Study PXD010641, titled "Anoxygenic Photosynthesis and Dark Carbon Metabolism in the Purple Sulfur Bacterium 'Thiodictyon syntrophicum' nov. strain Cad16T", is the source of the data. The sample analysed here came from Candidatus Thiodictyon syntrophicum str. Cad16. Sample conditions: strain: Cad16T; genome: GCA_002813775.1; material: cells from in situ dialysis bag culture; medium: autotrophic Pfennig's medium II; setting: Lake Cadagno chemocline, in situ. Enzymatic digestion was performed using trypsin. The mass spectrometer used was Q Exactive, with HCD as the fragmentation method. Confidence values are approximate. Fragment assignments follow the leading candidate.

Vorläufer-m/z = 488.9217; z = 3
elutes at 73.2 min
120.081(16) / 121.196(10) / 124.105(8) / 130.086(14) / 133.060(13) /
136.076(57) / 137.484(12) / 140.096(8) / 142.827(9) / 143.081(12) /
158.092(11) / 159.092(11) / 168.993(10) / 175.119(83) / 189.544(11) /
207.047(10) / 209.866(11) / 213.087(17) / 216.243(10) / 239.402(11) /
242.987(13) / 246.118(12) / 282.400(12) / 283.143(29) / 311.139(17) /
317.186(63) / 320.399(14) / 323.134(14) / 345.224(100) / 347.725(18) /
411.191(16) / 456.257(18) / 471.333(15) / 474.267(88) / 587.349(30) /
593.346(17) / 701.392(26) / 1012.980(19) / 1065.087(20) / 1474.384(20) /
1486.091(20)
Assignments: 175.119 is y1 +R; 345.224 is y3 +GL; 474.267 is y4 +E; 587.349 is y5 +I; 701.392 is y6 +N; 311.139 is b2 +FY; 158.092 is y1-NH3; 456.257 is y4-H2O; 283.143 is a2; 213.087 is int(PD); 120.081 is imm(F); 136.076 is imm(Y)
Hits:
- FYQPDINIEGLR [confident, 99%]
PTMs: none | Molecular formula: C67H101N17O20 | Calculated mass: 1463.7409 Da | Error: +1.6 ppm | Intensity explained: 53% | Bond coverage: 6 of 11 | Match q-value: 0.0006 | Protein match: Dihydroorotate dehydrogenase (THSYN_04345, A0A2K8U3V3) | Residues: 201-212 | Taxon: Candidatus Thiodictyon | Measured neutral mass: 1463.743 Da | Order not shown by the fragments: F1-Y2, Q3-I6, G10-L11